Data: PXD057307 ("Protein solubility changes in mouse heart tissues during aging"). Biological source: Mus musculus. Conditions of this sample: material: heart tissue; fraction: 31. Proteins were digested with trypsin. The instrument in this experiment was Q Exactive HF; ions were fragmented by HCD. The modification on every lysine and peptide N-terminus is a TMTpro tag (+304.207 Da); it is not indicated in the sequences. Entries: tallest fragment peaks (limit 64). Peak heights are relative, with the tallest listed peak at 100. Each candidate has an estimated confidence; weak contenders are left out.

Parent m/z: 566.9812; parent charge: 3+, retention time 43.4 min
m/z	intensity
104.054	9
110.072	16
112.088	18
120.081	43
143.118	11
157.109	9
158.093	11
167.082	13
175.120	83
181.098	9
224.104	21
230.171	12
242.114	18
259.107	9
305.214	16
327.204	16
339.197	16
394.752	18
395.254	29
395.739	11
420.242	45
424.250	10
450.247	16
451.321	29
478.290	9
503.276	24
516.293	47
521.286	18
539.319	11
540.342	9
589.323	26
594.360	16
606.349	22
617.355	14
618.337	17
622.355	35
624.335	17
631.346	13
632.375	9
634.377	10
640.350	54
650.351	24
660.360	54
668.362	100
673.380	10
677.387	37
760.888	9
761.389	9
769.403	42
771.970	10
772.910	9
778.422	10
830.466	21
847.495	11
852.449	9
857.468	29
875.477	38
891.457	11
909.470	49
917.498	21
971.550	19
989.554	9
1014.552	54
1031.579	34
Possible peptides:
* DFTPSGIAGAFRR (98%)
Formula: C70[13C]7H120N20[15N]2O21
Calculated monoisotopic mass: 1697.9174 Da
Mass error: +2.6 ppm
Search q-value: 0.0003
Protein: ATP synthase F(0) complex subunit f, mitochondrial (Atp5mf, P56135)
Interpreted peaks:
104.054	9	unassigned
110.072	16	unassigned
112.088	18	imm R-NH3
120.081	43	imm F
143.118	11	unassigned
157.109	9	y1-H2O
158.093	11	y1-NH3
167.082	13	unassigned
175.120	83	y1
181.098	9	unassigned
224.104	21	internal PSG-H2O
230.171	12	unassigned
242.114	18	internal PSG
259.107	9	unassigned
305.214	16	whole tag
327.204	16	unassigned
339.197	16	y6^2+
394.752	18	unassigned
395.254	29	unassigned
395.739	11	y7^2+
420.242	45	b1
424.250	10	y8^2+
450.247	16	unassigned
451.321	29	unassigned
478.290	9	y3
503.276	24	unassigned
516.293	47	y10^2+
521.286	18	unassigned
539.319	11	a2
540.342	9	unassigned
589.323	26	y5-NH3
594.360	16	unassigned
606.349	22	y5
617.355	14	unassigned
618.337	17	unassigned
622.355	35	unassigned
624.335	17	unassigned
631.346	13	y12-H2O^2+
632.375	9	unassigned
634.377	10	unassigned
640.350	54	y12^2+
650.351	24	b3-H2O
660.360	54	y6-NH3
668.362	100	b3
673.380	10	unassigned
677.387	37	y6
760.888	9	unassigned
761.389	9	unassigned
769.403	42	unassigned
771.970	10	unassigned
772.910	9	unassigned
778.422	10	unassigned
830.466	21	y8-NH3
847.495	11	y8
852.449	9	b5
857.468	29	unassigned
875.477	38	unassigned
891.457	11	b6-H2O
909.470	49	b6
917.498	21	y9-NH3
971.550	19	unassigned
989.554	9	unassigned
1014.552	54	y10-NH3
1031.579	34	y10